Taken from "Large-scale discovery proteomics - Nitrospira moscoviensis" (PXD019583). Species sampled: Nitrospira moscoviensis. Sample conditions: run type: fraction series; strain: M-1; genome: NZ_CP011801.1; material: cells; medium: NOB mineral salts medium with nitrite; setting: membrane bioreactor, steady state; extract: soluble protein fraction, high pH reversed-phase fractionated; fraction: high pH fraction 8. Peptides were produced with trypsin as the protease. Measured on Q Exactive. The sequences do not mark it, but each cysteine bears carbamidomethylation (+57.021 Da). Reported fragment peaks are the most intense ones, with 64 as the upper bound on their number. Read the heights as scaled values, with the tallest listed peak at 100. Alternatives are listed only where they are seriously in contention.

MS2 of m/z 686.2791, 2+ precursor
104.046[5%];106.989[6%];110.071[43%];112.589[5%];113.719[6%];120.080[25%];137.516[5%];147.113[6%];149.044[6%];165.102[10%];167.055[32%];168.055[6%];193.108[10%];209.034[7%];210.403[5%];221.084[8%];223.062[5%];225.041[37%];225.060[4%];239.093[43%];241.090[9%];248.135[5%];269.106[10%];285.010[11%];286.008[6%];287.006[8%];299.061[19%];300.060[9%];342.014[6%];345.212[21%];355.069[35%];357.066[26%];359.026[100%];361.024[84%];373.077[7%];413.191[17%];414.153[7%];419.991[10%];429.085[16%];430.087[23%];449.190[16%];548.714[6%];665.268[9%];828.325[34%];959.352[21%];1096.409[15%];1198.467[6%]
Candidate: FQHMYTDCGGR (firm)
Modified residues: only the fixed ones | Elemental formula: C57H82N18O18S2 | Calculated monoisotopic mass: 1370.5496 Da | Intensity explained: 21% | Bonds covered: 5 of 10 | Measured neutral mass: 1370.544 Da
What each peak is: 110.071 -> imm(H) | 120.080 -> imm(F) | 248.135 -> a2 | 413.191 -> b3 | 449.190 -> y4 | 548.714 -> y9^2 | 665.268 -> y6 | 828.325 -> y7 | 1096.409 -> y9